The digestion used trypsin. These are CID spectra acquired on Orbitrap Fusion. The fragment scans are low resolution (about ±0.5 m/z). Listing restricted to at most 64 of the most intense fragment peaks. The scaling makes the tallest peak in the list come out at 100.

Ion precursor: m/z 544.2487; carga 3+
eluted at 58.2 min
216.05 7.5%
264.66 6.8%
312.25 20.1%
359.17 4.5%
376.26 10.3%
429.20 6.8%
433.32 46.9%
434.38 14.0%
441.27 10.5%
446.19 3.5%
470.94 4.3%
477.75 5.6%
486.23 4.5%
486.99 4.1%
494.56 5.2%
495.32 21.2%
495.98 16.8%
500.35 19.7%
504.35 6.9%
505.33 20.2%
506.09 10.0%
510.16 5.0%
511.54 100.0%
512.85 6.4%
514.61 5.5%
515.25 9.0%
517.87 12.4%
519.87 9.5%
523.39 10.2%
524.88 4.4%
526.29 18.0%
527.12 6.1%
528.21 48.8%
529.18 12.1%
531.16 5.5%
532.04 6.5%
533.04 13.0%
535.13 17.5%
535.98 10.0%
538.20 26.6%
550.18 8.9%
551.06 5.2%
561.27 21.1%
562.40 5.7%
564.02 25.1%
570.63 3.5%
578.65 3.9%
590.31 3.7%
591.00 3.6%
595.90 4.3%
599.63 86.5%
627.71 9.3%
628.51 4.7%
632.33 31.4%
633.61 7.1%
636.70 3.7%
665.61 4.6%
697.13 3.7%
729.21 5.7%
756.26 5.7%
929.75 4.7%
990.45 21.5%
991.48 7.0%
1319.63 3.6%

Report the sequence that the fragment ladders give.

Precursor m/z = 544.2487, charge = 3+, neutral mass = 1629.724 Da.

y series | from C-terminus | start H2O + H+ (19.018):
y2 312.25: +293.23 = a mass that would fit H + R
y3 441.27: +129.02 = E
y4 528.21: +86.94 = S
y6 756.26: +228.05 = a mass that would fit D + L/I, or E + V, or M + P, or N + N
Beyond the last y ion, up to the whole peptide (MH+): 874.47 = an unread stretch

b series | from N-terminus | start H+ (1.007):
b1 359.17: +358.16 = E with the terminal +229.16
b2 446.19: +87.02 = S
b ion 632.33: +186.14 = a mass that would fit W, or A + D, or E + G, or S + V
b ion 990.45: +358.12 = an unread stretch
b ion 1319.63: +329.18 = an unread stretch
Beyond the last b ion, up to the whole peptide (MH+, less water): 293.09 = a mass that would fit H + R

The complement of y 756.26 lies 243.15 from b 632.33: a mass that would fit D + Q, or E + N, or G + W, or R + S
The complement of y 756.26 lies 114.97 from b 990.45: D
The complement of y 528.21 lies 113.08 from b 990.45: L/I

Partial sequence: [TMT6plex]-ES[gap 186.14][gap 243.15]DLSE[gap 293.23]. Read L as L or I.

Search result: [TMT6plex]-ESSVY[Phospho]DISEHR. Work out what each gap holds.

186.14 = SV (calculated 186.100)
243.15 = Y[Phospho] (calculated 243.030)
293.23 = HR (calculated 293.160)
The peptide's calculated mass is 1629.724 Da.

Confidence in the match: high, 99%
Marked peaks: 264.66 -> y4(2+), 312.25 -> y2, 359.17 -> b1, 441.27 -> y3, 446.19 -> b2, 495.98 -> b6(2+), 500.35 -> y7(2+), 505.33 -> a3, 510.16 -> y4-18, 515.25 -> b3-18, 528.21 -> y4, 529.18 -> y4 isotope, 538.20 -> precursor-18(3+), 550.18 -> y8(2+), 595.90 -> b8(2+), 627.71 -> y10-18(2+), 632.33 -> b4, 636.70 -> y10(2+), 756.26 -> y6, 990.45 -> b6, 991.48 -> b6 isotope, 1319.63 -> b9